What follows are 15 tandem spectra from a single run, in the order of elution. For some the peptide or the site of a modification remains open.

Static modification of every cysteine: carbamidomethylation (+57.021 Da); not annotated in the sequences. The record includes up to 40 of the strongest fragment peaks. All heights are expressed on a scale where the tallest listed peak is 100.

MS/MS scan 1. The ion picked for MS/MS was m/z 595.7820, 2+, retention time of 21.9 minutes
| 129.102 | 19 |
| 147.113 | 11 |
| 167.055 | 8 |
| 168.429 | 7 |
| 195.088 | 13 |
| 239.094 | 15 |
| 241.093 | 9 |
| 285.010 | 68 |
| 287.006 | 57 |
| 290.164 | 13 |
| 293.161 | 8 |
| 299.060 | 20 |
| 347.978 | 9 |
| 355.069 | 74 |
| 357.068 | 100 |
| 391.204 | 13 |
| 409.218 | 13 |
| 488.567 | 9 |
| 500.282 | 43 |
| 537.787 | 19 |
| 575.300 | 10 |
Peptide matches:
* HGLTTT(+79.97)PQQK: 60%
* HGLTT(+79.97)TPQQK: 20%
* HGLT(+79.97)TTPQQK: 10%
The fragments leave the site open.
Explained peaks (best match):
| 129.102 | 19 | = y1-H2O
| 147.113 | 11 | = y1
| 167.055 | 8 | = ?
| 168.429 | 7 | = ?
| 195.088 | 13 | = b2
| 239.094 | 15 | = ?
| 241.093 | 9 | = ?
| 285.010 | 68 | = ?
| 287.006 | 57 | = ?
| 290.164 | 13 | = b3-H2O
| 293.161 | 8 | = ?
| 299.060 | 20 | = ?
| 347.978 | 9 | = ?
| 355.069 | 74 | = ?
| 357.068 | 100 | = ?
| 391.204 | 13 | = b4-H2O
| 409.218 | 13 | = b4
| 488.567 | 9 | = ?
| 500.282 | 43 | = y4
| 537.787 | 19 | = ?
| 575.300 | 10 | = ?

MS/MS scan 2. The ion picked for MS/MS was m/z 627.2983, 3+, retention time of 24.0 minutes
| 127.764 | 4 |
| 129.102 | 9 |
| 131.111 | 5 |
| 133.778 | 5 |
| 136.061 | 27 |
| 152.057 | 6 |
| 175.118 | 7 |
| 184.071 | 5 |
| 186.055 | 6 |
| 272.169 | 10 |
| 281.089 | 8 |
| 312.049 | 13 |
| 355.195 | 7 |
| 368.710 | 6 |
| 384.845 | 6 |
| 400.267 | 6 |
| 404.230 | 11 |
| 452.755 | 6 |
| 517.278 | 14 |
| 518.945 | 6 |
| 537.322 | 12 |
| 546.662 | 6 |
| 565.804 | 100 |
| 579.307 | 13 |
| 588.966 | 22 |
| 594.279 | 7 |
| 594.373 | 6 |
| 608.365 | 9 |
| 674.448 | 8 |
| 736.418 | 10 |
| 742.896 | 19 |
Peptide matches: no reliable match

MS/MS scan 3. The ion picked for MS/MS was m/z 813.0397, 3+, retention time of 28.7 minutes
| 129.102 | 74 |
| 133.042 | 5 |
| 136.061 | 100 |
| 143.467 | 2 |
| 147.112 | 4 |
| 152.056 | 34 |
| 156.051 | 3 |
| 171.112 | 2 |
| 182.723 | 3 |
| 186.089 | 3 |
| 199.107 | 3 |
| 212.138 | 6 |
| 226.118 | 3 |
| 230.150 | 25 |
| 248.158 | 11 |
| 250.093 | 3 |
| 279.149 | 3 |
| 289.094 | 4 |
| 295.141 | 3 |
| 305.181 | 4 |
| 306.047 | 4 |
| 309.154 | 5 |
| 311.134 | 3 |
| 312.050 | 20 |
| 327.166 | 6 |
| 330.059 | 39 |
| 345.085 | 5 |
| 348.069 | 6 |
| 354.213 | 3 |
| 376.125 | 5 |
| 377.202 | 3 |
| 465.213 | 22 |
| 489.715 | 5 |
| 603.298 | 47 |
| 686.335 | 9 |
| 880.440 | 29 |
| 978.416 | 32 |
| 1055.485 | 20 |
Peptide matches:
* TKPTQAAGPSS(+79.97)PQKPPT(+79.97)PEETK: 55%
* TKPTQAAGPS(+79.97)SPQKPPT(+79.97)PEETK: 15%
* TKPT(+79.97)QAAGPSSPQKPPT(+79.97)PEETK: 15%
The fragments leave the site open.
Explained peaks (best match):
| 129.102 | 74 | = y1-H2O
| 133.042 | 5 | = ?
| 136.061 | 100 | = ?
| 143.467 | 2 | = ?
| 147.112 | 4 | = y1
| 152.056 | 34 | = ?
| 156.051 | 3 | = ?
| 171.112 | 2 | = ?
| 182.723 | 3 | = ?
| 186.089 | 3 | = ?
| 199.107 | 3 | = ?
| 212.138 | 6 | = b2-H2O
| 226.118 | 3 | = int. AGP
| 230.150 | 25 | = b2
| 248.158 | 11 | = y2
| 250.093 | 3 | = ?
| 279.149 | 3 | = ?
| 289.094 | 4 | = ?
| 295.141 | 3 | = ?
| 305.181 | 4 | = ?
| 306.047 | 4 | = ?
| 309.154 | 5 | = int. PTQ-H2O
| 311.134 | 3 | = ?
| 312.050 | 20 | = ?
| 327.166 | 6 | = int. PTQ
| 330.059 | 39 | = ?
| 345.085 | 5 | = ?
| 348.069 | 6 | = ?
| 354.213 | 3 | = int. PQK
| 376.125 | 5 | = int. PPT(+79.97)
| 377.202 | 3 | = y3
| 465.213 | 22 | = ?
| 489.715 | 5 | = y8++
| 603.298 | 47 | = y5
| 686.335 | 9 | = y6-H3PO4
| 880.440 | 29 | = y8-H3PO4
| 978.416 | 32 | = y8
| 1055.485 | 20 | = y20-H3PO4++

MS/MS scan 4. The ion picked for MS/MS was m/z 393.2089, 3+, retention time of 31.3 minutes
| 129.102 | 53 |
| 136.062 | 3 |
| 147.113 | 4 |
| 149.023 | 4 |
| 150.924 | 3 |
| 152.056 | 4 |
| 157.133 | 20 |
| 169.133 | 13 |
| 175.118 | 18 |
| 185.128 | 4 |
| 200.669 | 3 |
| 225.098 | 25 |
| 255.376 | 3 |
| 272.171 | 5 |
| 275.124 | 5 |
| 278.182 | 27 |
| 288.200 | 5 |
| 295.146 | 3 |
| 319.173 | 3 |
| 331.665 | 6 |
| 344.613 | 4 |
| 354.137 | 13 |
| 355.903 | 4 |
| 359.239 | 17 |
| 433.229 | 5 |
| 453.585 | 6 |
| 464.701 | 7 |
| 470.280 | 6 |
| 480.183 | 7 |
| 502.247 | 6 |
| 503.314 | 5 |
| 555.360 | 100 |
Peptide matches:
* AWIT(+79.97)APVALR: 90%
Matched intensity: 49%
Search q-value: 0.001
Explained peaks:
| 129.102 | 53 | = ?
| 136.062 | 3 | = ?
| 147.113 | 4 | = ?
| 149.023 | 4 | = ?
| 150.924 | 3 | = ?
| 152.056 | 4 | = ?
| 157.133 | 20 | = int. AL-CO
| 169.133 | 13 | = ?
| 175.118 | 18 | = y1
| 185.128 | 4 | = int. AL
| 200.669 | 3 | = ?
| 225.098 | 25 | = ?
| 255.376 | 3 | = ?
| 272.171 | 5 | = ?
| 275.124 | 5 | = ?
| 278.182 | 27 | = y5++
| 288.200 | 5 | = y2
| 295.146 | 3 | = ?
| 319.173 | 3 | = ?
| 331.665 | 6 | = ?
| 344.613 | 4 | = ?
| 354.137 | 13 | = ?
| 355.903 | 4 | = ?
| 359.239 | 17 | = y3
| 433.229 | 5 | = ?
| 453.585 | 6 | = ?
| 464.701 | 7 | = ?
| 470.280 | 6 | = ?
| 480.183 | 7 | = ?
| 502.247 | 6 | = ?
| 503.314 | 5 | = ?
| 555.360 | 100 | = y5

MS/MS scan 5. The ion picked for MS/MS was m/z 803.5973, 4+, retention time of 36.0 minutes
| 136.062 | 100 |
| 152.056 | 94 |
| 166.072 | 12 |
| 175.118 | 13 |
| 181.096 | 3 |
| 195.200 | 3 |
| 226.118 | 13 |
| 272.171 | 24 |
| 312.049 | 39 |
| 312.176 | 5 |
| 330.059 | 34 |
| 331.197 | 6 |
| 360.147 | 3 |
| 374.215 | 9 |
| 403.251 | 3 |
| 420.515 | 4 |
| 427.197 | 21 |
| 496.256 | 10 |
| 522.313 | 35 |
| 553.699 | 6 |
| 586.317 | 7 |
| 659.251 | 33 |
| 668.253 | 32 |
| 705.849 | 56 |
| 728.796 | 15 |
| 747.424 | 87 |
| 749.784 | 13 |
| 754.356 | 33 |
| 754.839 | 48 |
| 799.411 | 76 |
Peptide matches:
* EDSS(+79.97)GMHHENQTYPPYSPQAQPQPIHR: 30%
* EDS(+79.97)SGMHHENQTYPPYSPQAQPQPIHR: 30%
* EDSSGMHHENQTYPPYS(+79.97)PQAQPQPIHR: 25%
The fragments leave the site open.
Explained peaks (best match):
| 136.062 | 100 | = ?
| 152.056 | 94 | = ?
| 166.072 | 12 | = ?
| 175.118 | 13 | = y1
| 181.096 | 3 | = ?
| 195.200 | 3 | = ?
| 226.118 | 13 | = ?
| 272.171 | 24 | = ?
| 312.049 | 39 | = ?
| 312.176 | 5 | = y2
| 330.059 | 34 | = ?
| 331.197 | 6 | = ?
| 360.147 | 3 | = ?
| 374.215 | 9 | = y6++
| 403.251 | 3 | = ?
| 420.515 | 4 | = ?
| 427.197 | 21 | = ?
| 496.256 | 10 | = ?
| 522.313 | 35 | = y4
| 553.699 | 6 | = b10-H3PO4++
| 586.317 | 7 | = y10++
| 659.251 | 33 | = ?
| 668.253 | 32 | = b12-H3PO4++
| 705.849 | 56 | = ?
| 728.796 | 15 | = ?
| 747.424 | 87 | = y6
| 749.784 | 13 | = b13-H3PO4++
| 754.356 | 33 | = ?
| 754.839 | 48 | = ?
| 799.411 | 76 | = y14-H2O++

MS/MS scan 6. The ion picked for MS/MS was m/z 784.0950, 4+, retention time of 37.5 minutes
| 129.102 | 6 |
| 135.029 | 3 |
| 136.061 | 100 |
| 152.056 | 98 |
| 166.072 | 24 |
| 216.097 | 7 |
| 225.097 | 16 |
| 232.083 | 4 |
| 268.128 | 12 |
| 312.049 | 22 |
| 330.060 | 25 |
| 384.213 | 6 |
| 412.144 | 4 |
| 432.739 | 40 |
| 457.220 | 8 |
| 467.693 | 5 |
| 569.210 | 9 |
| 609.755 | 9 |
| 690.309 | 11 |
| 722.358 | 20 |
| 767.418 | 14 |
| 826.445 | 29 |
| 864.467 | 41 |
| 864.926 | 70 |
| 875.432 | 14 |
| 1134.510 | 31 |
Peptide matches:
* SHMSGS(+79.97)PGPGGSNTAPSTPVIGGSDKPGMEEK: 45%
* SHMS(+79.97)GSPGPGGSNTAPSTPVIGGSDKPGMEEK: 10%
The fragments leave the site open.
Explained peaks (best match):
| 129.102 | 6 | = y1-H2O
| 135.029 | 3 | = ?
| 136.061 | 100 | = ?
| 152.056 | 98 | = ?
| 166.072 | 24 | = ?
| 216.097 | 7 | = ?
| 225.097 | 16 | = b2
| 232.083 | 4 | = ?
| 268.128 | 12 | = ?
| 312.049 | 22 | = ?
| 330.060 | 25 | = ?
| 384.213 | 6 | = ?
| 412.144 | 4 | = ?
| 432.739 | 40 | = ?
| 457.220 | 8 | = ?
| 467.693 | 5 | = b11-H3PO4++
| 569.210 | 9 | = b6-H3PO4
| 609.755 | 9 | = ?
| 690.309 | 11 | = y6
| 722.358 | 20 | = y14++
| 767.418 | 14 | = ?
| 826.445 | 29 | = ?
| 864.467 | 41 | = ?
| 864.926 | 70 | = y17++
| 875.432 | 14 | = ?
| 1134.510 | 31 | = y11

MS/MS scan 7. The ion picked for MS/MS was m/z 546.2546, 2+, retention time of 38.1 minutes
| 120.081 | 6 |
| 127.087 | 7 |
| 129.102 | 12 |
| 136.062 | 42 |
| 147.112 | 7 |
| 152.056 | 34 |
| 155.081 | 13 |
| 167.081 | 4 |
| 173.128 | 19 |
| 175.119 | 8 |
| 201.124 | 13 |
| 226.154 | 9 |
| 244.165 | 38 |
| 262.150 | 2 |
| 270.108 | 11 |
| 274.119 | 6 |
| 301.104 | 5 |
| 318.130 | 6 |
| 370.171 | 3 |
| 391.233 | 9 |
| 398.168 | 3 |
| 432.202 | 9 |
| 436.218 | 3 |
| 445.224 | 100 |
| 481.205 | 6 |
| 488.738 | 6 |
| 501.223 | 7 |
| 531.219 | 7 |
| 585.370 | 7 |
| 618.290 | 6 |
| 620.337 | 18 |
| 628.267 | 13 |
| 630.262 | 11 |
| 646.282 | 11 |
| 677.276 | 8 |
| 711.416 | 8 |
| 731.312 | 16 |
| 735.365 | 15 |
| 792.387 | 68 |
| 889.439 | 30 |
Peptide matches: unassigned

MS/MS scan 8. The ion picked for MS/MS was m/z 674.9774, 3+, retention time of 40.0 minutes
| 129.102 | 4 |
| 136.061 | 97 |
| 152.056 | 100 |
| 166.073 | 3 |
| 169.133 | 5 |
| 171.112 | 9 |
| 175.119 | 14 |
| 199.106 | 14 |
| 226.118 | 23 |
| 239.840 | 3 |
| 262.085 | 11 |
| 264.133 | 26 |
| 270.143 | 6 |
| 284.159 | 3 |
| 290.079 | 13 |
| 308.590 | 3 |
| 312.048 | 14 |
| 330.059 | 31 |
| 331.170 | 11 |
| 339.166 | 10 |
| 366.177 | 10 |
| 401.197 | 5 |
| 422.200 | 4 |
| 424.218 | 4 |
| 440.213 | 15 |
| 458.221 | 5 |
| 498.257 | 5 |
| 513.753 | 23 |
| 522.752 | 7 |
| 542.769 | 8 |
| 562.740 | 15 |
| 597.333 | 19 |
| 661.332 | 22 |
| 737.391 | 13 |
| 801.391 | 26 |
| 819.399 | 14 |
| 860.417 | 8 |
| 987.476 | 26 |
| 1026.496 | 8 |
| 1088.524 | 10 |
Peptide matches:
* TPASTPVSGTPQAS(+79.97)PM(+15.99)IER: 90%
Matched intensity: 32%
Explained peaks:
| 129.102 | 4 | = ?
| 136.061 | 97 | = ?
| 152.056 | 100 | = ?
| 166.073 | 3 | = ?
| 169.133 | 5 | = ?
| 171.112 | 9 | = a2
| 175.119 | 14 | = y1
| 199.106 | 14 | = b2
| 226.118 | 23 | = ?
| 239.840 | 3 | = ?
| 262.085 | 11 | = ?
| 264.133 | 26 | = ?
| 270.143 | 6 | = b3
| 284.159 | 3 | = int. PVS
| 290.079 | 13 | = ?
| 308.590 | 3 | = ?
| 312.048 | 14 | = ?
| 330.059 | 31 | = ?
| 331.170 | 11 | = y5++
| 339.166 | 10 | = b4-H2O
| 366.177 | 10 | = ?
| 401.197 | 5 | = y7-H3PO4++
| 422.200 | 4 | = ?
| 424.218 | 4 | = ?
| 440.213 | 15 | = b5-H2O
| 458.221 | 5 | = b5
| 498.257 | 5 | = ?
| 513.753 | 23 | = y9-H3PO4++
| 522.752 | 7 | = ?
| 542.769 | 8 | = ?
| 562.740 | 15 | = y9++
| 597.333 | 19 | = y5-CH4SO
| 661.332 | 22 | = y5
| 737.391 | 13 | = ?
| 801.391 | 26 | = y7-H3PO4
| 819.399 | 14 | = ?
| 860.417 | 8 | = ?
| 987.476 | 26 | = ?
| 1026.496 | 8 | = y9-H3PO4
| 1088.524 | 10 | = ?

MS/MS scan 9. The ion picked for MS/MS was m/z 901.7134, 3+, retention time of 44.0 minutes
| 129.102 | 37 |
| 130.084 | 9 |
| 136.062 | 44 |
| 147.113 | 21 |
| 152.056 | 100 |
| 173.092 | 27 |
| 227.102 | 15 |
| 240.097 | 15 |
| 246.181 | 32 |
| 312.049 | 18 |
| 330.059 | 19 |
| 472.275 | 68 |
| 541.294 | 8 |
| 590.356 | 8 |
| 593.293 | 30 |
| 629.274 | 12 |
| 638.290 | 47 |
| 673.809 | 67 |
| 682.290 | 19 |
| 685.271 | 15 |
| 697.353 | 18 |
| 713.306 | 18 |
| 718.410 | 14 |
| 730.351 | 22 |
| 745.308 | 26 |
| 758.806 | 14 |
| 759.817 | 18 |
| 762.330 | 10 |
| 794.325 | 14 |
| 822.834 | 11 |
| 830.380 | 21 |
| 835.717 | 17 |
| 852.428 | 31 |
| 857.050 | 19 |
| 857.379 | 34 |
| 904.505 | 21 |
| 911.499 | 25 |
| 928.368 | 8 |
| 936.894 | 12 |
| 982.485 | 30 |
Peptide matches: unknown

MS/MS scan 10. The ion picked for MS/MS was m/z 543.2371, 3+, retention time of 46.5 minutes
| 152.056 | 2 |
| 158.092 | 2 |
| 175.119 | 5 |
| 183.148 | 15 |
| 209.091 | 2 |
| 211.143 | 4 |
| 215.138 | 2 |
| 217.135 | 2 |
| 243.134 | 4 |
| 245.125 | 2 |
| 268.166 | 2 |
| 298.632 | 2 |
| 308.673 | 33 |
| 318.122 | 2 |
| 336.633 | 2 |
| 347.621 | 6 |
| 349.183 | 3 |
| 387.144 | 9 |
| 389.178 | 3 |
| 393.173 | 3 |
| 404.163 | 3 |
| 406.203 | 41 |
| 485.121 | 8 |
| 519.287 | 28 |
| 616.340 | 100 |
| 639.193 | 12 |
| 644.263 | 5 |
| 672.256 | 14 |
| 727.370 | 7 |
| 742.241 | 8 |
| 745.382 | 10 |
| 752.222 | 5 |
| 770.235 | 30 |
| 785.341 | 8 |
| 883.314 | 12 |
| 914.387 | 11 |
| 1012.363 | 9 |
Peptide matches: none found

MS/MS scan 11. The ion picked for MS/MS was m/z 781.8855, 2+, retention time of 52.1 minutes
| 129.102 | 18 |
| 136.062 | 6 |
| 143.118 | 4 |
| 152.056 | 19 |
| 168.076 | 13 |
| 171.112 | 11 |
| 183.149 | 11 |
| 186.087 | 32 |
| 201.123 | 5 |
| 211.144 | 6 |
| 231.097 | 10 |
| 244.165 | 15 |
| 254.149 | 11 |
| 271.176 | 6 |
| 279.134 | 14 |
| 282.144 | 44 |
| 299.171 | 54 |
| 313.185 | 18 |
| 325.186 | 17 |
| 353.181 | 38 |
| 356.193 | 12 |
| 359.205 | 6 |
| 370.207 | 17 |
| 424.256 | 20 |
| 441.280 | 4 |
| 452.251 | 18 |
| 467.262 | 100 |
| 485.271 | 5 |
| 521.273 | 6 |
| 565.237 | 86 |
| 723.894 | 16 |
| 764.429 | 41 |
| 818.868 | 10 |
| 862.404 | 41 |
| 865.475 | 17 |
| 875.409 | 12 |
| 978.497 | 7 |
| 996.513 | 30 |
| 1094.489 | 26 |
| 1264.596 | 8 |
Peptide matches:
* QGIAVMTPTVPGS(+79.97)PK: 99%
Matched intensity: 78%
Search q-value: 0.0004
Explained peaks:
| 129.102 | 18 | = y1-H2O
| 136.062 | 6 | = ?
| 143.118 | 4 | = int. GI-CO
| 152.056 | 19 | = ?
| 168.076 | 13 | = b2-H2O
| 171.112 | 11 | = int. GI
| 183.149 | 11 | = ?
| 186.087 | 32 | = b2
| 201.123 | 5 | = int. TV
| 211.144 | 6 | = ?
| 231.097 | 10 | = ?
| 244.165 | 15 | = y2
| 254.149 | 11 | = int. VPG
| 271.176 | 6 | = a3
| 279.134 | 14 | = ?
| 282.144 | 44 | = b3-NH3
| 299.171 | 54 | = b3
| 313.185 | 18 | = y3-H3PO4
| 325.186 | 17 | = ?
| 353.181 | 38 | = b4-NH3
| 356.193 | 12 | = ?
| 359.205 | 6 | = ?
| 370.207 | 17 | = b4
| 424.256 | 20 | = ?
| 441.280 | 4 | = ?
| 452.251 | 18 | = b5-NH3
| 467.262 | 100 | = y5-H3PO4
| 485.271 | 5 | = ?
| 521.273 | 6 | = ?
| 565.237 | 86 | = y5
| 723.894 | 16 | = ?
| 764.429 | 41 | = y8-H3PO4
| 818.868 | 10 | = ?
| 862.404 | 41 | = y8
| 865.475 | 17 | = y9-H3PO4
| 875.409 | 12 | = ?
| 978.497 | 7 | = ?
| 996.513 | 30 | = y10-H3PO4
| 1094.489 | 26 | = y10
| 1264.596 | 8 | = y12

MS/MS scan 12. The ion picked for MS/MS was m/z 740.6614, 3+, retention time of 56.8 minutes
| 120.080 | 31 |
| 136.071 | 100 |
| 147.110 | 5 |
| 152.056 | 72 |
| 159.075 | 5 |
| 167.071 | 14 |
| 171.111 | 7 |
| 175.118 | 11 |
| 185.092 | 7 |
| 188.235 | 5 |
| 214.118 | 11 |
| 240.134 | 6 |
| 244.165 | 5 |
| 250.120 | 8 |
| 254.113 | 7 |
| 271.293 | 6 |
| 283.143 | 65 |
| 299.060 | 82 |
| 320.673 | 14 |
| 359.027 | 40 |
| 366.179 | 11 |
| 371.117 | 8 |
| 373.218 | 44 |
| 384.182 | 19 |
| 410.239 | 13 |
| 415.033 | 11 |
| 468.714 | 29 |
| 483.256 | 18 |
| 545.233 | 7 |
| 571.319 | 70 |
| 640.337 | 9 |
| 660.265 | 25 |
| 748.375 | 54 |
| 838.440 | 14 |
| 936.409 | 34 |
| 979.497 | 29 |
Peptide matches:
* YFPSSCLDLNSPTS(+79.97)PTPTR: 80%
Explained peaks:
| 120.080 | 31 | = imm. F
| 136.071 | 100 | = ?
| 147.110 | 5 | = ?
| 152.056 | 72 | = ?
| 159.075 | 5 | = ?
| 167.071 | 14 | = ?
| 171.111 | 7 | = ?
| 175.118 | 11 | = y1
| 185.092 | 7 | = ?
| 188.235 | 5 | = ?
| 214.118 | 11 | = ?
| 240.134 | 6 | = ?
| 244.165 | 5 | = ?
| 250.120 | 8 | = ?
| 254.113 | 7 | = ?
| 271.293 | 6 | = ?
| 283.143 | 65 | = a2
| 299.060 | 82 | = ?
| 320.673 | 14 | = y6-H3PO4++
| 359.027 | 40 | = ?
| 366.179 | 11 | = ?
| 371.117 | 8 | = ?
| 373.218 | 44 | = y3
| 384.182 | 19 | = ?
| 410.239 | 13 | = ?
| 415.033 | 11 | = ?
| 468.714 | 29 | = y8++
| 483.256 | 18 | = ?
| 545.233 | 7 | = int. PSSCL
| 571.319 | 70 | = y5
| 640.337 | 9 | = y6-H3PO4
| 660.265 | 25 | = int. PSSCLD
| 748.375 | 54 | = ?
| 838.440 | 14 | = y8-H3PO4
| 936.409 | 34 | = y8
| 979.497 | 29 | = ?

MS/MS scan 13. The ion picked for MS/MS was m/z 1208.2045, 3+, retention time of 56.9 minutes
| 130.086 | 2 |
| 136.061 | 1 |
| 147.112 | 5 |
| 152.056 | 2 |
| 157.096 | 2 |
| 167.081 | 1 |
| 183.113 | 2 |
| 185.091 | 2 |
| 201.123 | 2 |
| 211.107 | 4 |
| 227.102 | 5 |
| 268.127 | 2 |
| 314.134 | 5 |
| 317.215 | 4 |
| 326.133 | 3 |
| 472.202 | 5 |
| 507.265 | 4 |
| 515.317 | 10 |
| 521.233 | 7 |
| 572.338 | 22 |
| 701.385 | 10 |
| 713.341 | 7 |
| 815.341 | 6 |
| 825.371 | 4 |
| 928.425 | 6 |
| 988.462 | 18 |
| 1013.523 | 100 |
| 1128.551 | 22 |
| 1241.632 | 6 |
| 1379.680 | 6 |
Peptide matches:
* EVDPSTGELQSLQM(+15.99)PESEGPS(+79.97)SLDPSQEGPTGLK: 40%
* EVDPSTGELQSLQM(+15.99)PESEGPSS(+79.97)LDPSQEGPTGLK: 35%
* EVDPSTGELQSLQM(+15.99)PES(+79.97)EGPSSLDPSQEGPTGLK: 5%
* EVDPSTGELQS(+79.97)LQM(+15.99)PESEGPSSLDPSQEGPTGLK: 5%
The fragments leave the site open.
Explained peaks (best match):
| 130.086 | 2 | = y1-NH3
| 136.061 | 1 | = ?
| 147.112 | 5 | = y1
| 152.056 | 2 | = ?
| 157.096 | 2 | = int. PS-CO
| 167.081 | 1 | = int. PS-H2O
| 183.113 | 2 | = ?
| 185.091 | 2 | = int. PS
| 201.123 | 2 | = a2
| 211.107 | 4 | = b2-H2O
| 227.102 | 5 | = int. PE
| 268.127 | 2 | = ?
| 314.134 | 5 | = int. PES
| 317.215 | 4 | = y3
| 326.133 | 3 | = b3-H2O
| 472.202 | 5 | = int. PSTGE
| 507.265 | 4 | = y10++
| 515.317 | 10 | = y5
| 521.233 | 7 | = ?
| 572.338 | 22 | = y6
| 701.385 | 10 | = y7
| 713.341 | 7 | = ?
| 815.341 | 6 | = b8
| 825.371 | 4 | = y16++
| 928.425 | 6 | = b9
| 988.462 | 18 | = ?
| 1013.523 | 100 | = y10
| 1128.551 | 22 | = y11
| 1241.632 | 6 | = y12
| 1379.680 | 6 | = ?

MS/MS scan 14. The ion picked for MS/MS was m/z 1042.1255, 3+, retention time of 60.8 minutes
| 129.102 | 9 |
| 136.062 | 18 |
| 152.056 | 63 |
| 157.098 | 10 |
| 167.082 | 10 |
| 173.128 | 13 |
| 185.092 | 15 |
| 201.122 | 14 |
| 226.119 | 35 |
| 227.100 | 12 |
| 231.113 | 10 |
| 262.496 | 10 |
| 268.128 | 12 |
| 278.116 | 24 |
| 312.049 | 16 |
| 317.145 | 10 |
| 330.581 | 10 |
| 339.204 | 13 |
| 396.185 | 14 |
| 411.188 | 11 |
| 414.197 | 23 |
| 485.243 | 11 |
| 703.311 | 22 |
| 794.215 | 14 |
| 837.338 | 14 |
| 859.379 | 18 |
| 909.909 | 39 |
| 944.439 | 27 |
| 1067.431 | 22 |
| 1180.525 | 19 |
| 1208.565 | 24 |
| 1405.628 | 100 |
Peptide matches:
* SLSPS(+79.97)PESSASPVPSTQPQLTEGSHFMCV: 30%
* SLSPSPESSAS(+79.97)PVPSTQPQLTEGSHFMCV: 25%
* SLS(+79.97)PSPESSASPVPSTQPQLTEGSHFMCV: 20%
* SLSPSPESS(+79.97)ASPVPSTQPQLTEGSHFMCV: 5%
The fragments leave the site open.
Explained peaks (best match):
| 129.102 | 9 | = ?
| 136.062 | 18 | = ?
| 152.056 | 63 | = ?
| 157.098 | 10 | = int. SP-CO
| 167.082 | 10 | = int. SP-H2O
| 173.128 | 13 | = a2
| 185.092 | 15 | = int. SP
| 201.122 | 14 | = b2
| 226.119 | 35 | = int. QP
| 227.100 | 12 | = int. PE
| 231.113 | 10 | = ?
| 262.496 | 10 | = ?
| 268.128 | 12 | = ?
| 278.116 | 24 | = y2
| 312.049 | 16 | = ?
| 317.145 | 10 | = int. STQ
| 330.581 | 10 | = ?
| 339.204 | 13 | = int. PQL
| 396.185 | 14 | = ?
| 411.188 | 11 | = ?
| 414.197 | 23 | = int. PSTQ
| 485.243 | 11 | = ?
| 703.311 | 22 | = y12++
| 794.215 | 14 | = ?
| 837.338 | 14 | = y7
| 859.379 | 18 | = ?
| 909.909 | 39 | = y16++
| 944.439 | 27 | = ?
| 1067.431 | 22 | = y9
| 1180.525 | 19 | = y10
| 1208.565 | 24 | = b13-H3PO4
| 1405.628 | 100 | = y12

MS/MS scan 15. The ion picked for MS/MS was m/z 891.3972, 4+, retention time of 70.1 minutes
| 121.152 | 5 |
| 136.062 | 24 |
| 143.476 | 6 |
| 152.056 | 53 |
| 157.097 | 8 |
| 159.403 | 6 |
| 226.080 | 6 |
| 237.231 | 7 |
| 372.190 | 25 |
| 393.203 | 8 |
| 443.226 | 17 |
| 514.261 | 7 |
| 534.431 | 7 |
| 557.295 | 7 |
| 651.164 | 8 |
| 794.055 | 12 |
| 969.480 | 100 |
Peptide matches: unidentified

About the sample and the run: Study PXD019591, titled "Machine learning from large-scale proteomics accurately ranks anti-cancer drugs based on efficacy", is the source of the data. Source species: Homo sapiens. Conditions of this sample: material: cancer cell line. Proteins were cut into peptides with trypsin. The measurements were made on Q Exactive Plus.